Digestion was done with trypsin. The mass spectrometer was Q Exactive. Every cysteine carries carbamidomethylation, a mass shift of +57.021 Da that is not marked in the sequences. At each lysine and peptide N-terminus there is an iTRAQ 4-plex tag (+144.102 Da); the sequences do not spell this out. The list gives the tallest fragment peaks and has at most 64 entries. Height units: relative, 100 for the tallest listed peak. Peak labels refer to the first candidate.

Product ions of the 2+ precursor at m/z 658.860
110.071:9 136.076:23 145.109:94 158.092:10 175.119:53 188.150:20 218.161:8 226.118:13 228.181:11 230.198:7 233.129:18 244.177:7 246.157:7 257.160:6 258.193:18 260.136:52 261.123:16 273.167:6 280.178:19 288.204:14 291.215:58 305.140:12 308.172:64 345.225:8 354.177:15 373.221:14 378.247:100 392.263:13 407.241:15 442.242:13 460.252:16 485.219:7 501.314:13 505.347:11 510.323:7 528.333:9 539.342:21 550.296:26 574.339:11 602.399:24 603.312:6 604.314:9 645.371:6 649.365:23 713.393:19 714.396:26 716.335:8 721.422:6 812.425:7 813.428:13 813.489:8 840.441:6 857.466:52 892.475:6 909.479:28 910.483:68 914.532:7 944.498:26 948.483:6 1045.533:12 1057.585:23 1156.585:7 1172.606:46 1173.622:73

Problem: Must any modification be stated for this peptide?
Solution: No, nothing to report.

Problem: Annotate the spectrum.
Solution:
175.119,y_1 +R
857.466,y_7
944.498,y_8 +S
1057.585,y_9 +L
260.136,b_1 +D
373.221,b_2 +L
460.252,b_3 +S
813.428,b_6 +PQQ
158.092,y_1-NH3
257.160,y_2-NH3
840.441,y_7-NH3
442.242,b_3-H2O
345.225,a_2
354.177,internal PQQ
485.219,internal PQQM
145.109,tag ion

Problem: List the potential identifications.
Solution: DLSPQQMVVR
Posterior probability: 0.99

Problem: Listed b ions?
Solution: b1, b2, b3 and b6.

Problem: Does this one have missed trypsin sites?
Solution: Zero missed sites.

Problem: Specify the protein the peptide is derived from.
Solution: Histidine--tRNA ligase, mitochondrial (Hars2, Q99KK9), residues 64 to 73.

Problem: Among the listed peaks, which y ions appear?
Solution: y1, y7, y8 and y9.